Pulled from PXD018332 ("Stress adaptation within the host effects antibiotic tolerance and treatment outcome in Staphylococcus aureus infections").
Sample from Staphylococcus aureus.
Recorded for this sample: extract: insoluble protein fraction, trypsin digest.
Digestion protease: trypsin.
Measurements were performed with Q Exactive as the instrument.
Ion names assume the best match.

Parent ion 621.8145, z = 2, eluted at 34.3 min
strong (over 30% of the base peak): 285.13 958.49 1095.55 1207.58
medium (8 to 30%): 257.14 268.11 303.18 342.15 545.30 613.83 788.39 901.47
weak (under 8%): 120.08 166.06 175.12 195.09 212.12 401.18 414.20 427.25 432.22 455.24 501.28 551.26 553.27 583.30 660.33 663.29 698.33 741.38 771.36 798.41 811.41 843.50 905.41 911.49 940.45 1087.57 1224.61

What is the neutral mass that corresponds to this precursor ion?
By the relation M = (m/z − 1.00728) × 2, M is 1241.614 Da.

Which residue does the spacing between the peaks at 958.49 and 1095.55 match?
The residue matching the gap of 137.06 is histidine (H), residue mass 137.06.

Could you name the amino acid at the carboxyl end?
R, arginine.

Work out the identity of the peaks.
[(175.12, "y1"), (303.18, "y2"), (432.22, "y3"), (545.30, "y4"), (660.33, "y5"), (788.39, "y6"), (901.47, "y7"), (958.49, "y8"), (1095.55, "y9"), (285.13, "b2"), (342.15, "b3"), (455.24, "b4"), (583.30, "b5"), (698.33, "b6"), (811.41, "b7"), (940.45, "b8"), (771.36, "y6-NH3"), (257.14, "a2"), (427.25, "a4"), (195.09, "int(HG)"), (414.20, "int(GLQD)"), (120.08, "immonium F")]

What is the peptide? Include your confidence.
1. FHGLQDIEQR, near certain

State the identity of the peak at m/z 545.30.
m/z 545.30 is identified as y4, representing the last 4 residues (IEQR), charge 1+.